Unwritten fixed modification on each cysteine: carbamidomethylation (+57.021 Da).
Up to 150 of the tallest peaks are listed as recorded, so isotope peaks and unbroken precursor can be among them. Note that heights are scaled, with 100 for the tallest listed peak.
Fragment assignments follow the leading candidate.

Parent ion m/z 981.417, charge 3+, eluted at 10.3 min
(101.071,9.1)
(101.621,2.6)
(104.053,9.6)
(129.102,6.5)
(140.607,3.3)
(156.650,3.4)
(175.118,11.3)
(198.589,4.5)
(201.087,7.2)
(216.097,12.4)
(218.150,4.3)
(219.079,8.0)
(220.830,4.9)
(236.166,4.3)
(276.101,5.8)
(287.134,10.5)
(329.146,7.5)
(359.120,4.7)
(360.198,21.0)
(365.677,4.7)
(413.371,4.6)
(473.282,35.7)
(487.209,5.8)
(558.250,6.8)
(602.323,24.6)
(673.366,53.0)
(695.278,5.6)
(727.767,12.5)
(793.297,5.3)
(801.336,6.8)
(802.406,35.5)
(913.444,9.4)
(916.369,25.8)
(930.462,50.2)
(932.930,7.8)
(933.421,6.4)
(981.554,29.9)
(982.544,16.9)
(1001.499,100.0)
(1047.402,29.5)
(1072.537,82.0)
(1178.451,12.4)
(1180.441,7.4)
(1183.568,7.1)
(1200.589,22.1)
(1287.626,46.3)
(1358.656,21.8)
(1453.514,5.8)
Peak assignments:
| m/z | ion |
|---|---|
| 101.071 | immonium Q |
| 104.053 | immonium M |
| 175.118 | y1 |
| 201.087 | internal EA |
| 216.097 | internal SQ |
| 219.079 | internal M(+15.99)A |
| 276.101 | internal M(+15.99)AG |
| 287.134 | internal ASQ |
| 329.146 | internal AQE |
| 359.120 | internal QDD |
| 360.198 | y3 |
| 473.282 | y4 |
| 487.209 | b4 |
| 558.250 | b5 |
| 602.323 | y5 |
| 673.366 | y6 |
| 801.336 | b7 |
| 802.406 | y7 |
| 913.444 | y8-17 |
| 916.369 | b8 |
| 930.462 | y8 |
| 1001.499 | y9 |
| 1047.402 | b9 |
| 1072.537 | y10 |
| 1178.451 | b10 |
| 1183.568 | y11-17 |
| 1200.589 | y11 |
| 1287.626 | y12 |
| 1358.656 | y13 |
Best hit: KQDDADQDMMM(+15.99)AGMASQAAQEAEINAR
Est. probability: 65%
Lower-ranked matches: KQDDADQDMMMAGM(+15.99)ASQAAQEAEINAR 30%
The site of the modification is ambiguous.
Measured neutral mass: 2941.229 Da

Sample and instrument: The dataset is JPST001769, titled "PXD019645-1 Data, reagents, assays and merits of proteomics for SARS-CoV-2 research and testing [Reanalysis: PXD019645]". Proteins were subjected to digestion with trypsin. The mass spectrometer was Orbitrap Fusion Lumos.